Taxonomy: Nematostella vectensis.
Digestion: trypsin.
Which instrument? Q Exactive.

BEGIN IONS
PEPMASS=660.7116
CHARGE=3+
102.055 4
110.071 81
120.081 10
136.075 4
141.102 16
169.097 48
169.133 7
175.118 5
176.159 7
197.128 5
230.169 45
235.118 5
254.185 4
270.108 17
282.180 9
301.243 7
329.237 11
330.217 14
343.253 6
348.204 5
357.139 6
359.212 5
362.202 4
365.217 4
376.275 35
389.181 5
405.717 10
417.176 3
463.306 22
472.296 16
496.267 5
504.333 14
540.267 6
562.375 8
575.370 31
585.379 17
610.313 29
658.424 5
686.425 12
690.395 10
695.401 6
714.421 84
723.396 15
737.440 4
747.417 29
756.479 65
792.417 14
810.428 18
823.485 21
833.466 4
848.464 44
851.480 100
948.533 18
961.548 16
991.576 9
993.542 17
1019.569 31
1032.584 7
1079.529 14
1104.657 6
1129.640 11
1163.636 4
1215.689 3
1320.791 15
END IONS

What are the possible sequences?
- [TMT6plex]-LELEHPAITGDAQK[TMT6plex] [99%]

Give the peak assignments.
  851.480 b5
  714.421 b4
  110.071 imm. H
  169.097 int(PA)
  230.169 whole tag
  848.464 y6
  376.275 y1
  1019.569 b7
  575.370 y3
  747.417 y5
  823.485 a5
  810.428 y13-H2O^2+
  948.533 b6
  585.379 b3
  141.102 int(PA-CO)
  472.296 b2
  961.548 y7
  504.333 y2
  686.425 a4
  1129.640 y9
  690.395 y4
  991.576 a7
  282.180 int(PAI)
  1032.584 y8
  343.253 b1
  235.118 int(HP)
  102.055 imm. E
  833.466 b5-H2O
  1215.689 b9-H2O

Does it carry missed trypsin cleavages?
It has none.

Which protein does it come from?
UDP-glucose 6-dehydrogenase (NEMVEDRAFT_v1g191320, A7SMD7), residues 376 to 389.

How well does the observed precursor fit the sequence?
Theory gives m/z 660.7104; the error is then +1.8 ppm.